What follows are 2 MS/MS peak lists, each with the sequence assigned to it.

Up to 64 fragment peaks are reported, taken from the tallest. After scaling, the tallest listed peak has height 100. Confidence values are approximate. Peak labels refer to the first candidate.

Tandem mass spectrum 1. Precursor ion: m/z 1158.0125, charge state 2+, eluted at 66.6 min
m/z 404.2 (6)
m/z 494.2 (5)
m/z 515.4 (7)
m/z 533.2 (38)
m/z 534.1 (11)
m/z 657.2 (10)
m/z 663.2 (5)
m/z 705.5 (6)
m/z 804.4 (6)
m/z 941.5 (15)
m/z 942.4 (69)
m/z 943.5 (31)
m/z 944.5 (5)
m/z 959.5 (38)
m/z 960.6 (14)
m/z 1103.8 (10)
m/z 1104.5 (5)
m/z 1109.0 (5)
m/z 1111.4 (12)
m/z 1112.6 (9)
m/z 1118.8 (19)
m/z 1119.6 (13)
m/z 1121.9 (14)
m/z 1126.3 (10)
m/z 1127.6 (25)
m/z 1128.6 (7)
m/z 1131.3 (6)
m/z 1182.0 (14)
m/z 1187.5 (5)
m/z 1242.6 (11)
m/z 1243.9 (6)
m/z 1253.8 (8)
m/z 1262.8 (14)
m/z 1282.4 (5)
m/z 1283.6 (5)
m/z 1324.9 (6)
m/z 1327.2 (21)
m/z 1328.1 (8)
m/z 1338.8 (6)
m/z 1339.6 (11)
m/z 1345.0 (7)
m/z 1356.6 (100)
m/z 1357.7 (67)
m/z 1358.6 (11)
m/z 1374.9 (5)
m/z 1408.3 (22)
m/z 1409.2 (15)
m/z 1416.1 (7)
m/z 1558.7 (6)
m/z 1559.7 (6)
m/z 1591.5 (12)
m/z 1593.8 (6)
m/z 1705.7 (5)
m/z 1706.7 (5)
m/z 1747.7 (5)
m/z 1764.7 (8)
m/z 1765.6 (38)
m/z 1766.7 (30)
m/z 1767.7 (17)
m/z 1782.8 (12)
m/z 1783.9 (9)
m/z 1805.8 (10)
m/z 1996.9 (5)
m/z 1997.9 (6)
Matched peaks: 404.2 y3, 533.2 y4, 705.5 y6, 804.4 y7, 1111.4 y9, 1242.6 y10, 1356.6 y11, 1558.7 y13, 1705.7 y14, 959.5 b8, 1782.8 b15, 515.4 y4-H2O, 1339.6 y11-NH3, 494.2 b4-NH3, 941.5 b8-H2O, 942.4 b8-NH3, 1187.5 b10-NH3, 1593.8 b13-NH3, 1764.7 b15-H2O, 1765.6 b15-NH3, 534.1 y4 iso1, 943.5 b8-NH3 iso1, 960.6 b8 iso1, 1112.6 y9 iso1, 1357.7 y11 iso1, 1559.7 y13 iso1, 1706.7 y14 iso1, 1766.7 b15-NH3 iso1, 1783.9 b15 iso1
Sequence: QRPEVFSDNMFC[Carbamidomethyl]VGDETQR
ID confidence: high

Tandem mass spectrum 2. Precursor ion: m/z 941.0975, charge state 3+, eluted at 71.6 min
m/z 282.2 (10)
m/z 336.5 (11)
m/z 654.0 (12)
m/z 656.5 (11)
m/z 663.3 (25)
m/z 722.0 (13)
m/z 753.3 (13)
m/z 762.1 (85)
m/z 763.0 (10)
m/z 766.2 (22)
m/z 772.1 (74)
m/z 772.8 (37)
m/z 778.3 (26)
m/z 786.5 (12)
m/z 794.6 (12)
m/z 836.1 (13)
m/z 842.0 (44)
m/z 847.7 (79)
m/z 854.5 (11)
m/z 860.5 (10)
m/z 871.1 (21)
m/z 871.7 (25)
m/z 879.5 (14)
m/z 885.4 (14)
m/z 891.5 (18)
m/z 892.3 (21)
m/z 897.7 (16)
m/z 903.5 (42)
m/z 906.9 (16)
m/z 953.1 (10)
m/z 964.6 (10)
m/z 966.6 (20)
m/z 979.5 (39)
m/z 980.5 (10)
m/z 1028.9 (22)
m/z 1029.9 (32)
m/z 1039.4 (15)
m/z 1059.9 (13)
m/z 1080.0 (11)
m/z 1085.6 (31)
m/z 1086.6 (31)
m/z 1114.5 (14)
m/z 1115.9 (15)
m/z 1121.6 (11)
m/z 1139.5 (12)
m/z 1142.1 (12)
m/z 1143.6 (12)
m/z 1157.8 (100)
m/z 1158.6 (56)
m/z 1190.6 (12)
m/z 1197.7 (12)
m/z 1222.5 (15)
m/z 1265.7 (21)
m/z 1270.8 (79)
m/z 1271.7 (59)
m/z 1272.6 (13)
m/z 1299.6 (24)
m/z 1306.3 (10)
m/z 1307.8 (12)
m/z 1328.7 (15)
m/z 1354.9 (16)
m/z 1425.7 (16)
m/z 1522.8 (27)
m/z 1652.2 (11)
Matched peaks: 663.3 y7, 778.3 y8, 891.5 y9, 1085.6 y11, 1328.7 y13, 1425.7 y14, 1522.8 y15, 762.1 y15++, 842.0 y16++, 885.4 y17++, 979.5 y19++, 1157.8 y22++, 772.1 y22+++, 1222.5 y23++, 1270.8 y24++, 847.7 y24+++, 1306.3 y25++, 1354.9 y26++, 282.2 b3, 1139.5 b11, 1299.6 b12, 1080.0 b20++, 1115.9 b21++, 1121.6 b11-H2O, 897.7 b17++ or y26-H2O+++, 903.5 y26+++ or b9-H2O
Sequence: LPAPEPC[Carbamidomethyl]VGMSC[Carbamidomethyl]PPGWGHLDATSAGEK
ID confidence: high

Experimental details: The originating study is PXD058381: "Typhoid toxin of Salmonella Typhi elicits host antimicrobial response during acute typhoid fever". Derived from Homo sapiens. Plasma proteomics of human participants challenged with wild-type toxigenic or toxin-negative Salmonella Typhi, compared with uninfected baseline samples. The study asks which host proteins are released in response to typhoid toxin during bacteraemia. Sample details: material: blood plasma, immunodepleted of 14 abundant proteins. The digest was prepared with trypsin. MS instrument: LTQ Orbitrap Elite | fragmentation: CID. Low-resolution MS/MS; allow 0.5 m/z on fragment masses.